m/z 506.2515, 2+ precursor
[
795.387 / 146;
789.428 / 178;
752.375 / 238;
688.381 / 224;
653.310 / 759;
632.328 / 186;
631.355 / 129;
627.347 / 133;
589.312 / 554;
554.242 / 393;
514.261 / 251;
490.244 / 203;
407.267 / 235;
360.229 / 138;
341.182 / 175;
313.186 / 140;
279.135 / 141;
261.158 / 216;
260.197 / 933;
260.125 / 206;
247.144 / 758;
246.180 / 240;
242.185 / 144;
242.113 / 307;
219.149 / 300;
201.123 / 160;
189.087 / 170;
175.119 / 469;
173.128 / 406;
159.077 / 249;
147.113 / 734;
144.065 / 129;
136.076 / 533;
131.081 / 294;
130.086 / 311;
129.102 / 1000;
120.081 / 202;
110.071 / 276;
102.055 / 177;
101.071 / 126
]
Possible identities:
1) SATVVMM(ox)TR - 0.55
2) SATVVM(ox)MTR - 0.45
Same sequence; the site is what is uncertain.
From protein: Receptor-type tyrosine-protein phosphatase S (Ptprs, B0V2N1) | Position in protein: 1443-1451 | Organism: Mus musculus | Measured neutral mass: 1010.488 Da
Peak annotations (best match): y1 175.119, y4 554.242, y5 653.310, y6 752.375, b2 159.077, b3 260.125, y4-CH4SO 490.244, y5-CH4SO 589.312, y6-CH4SO 688.381, y7-CH4SO 789.428, b3-H2O 242.113, b4-H2O 341.182, a2 131.081

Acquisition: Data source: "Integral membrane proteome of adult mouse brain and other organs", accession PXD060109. The material is from Mus musculus. Membrane preparations extracted with 100 mM Na2CO3 pH 11, pellets solubilized in ComplexioLyte91, short SDS-PAGE, in-gel tryptic digestion; nanoLC C18 reversed-phase, LTQ Orbitrap XL (also Q Exactive HF-X), label-free quantification. Conditions of this sample: genotype: wild type; material: forebrain; extract: integral membrane fraction (carbonate-extracted); time: adult. For digestion, trypsin was used.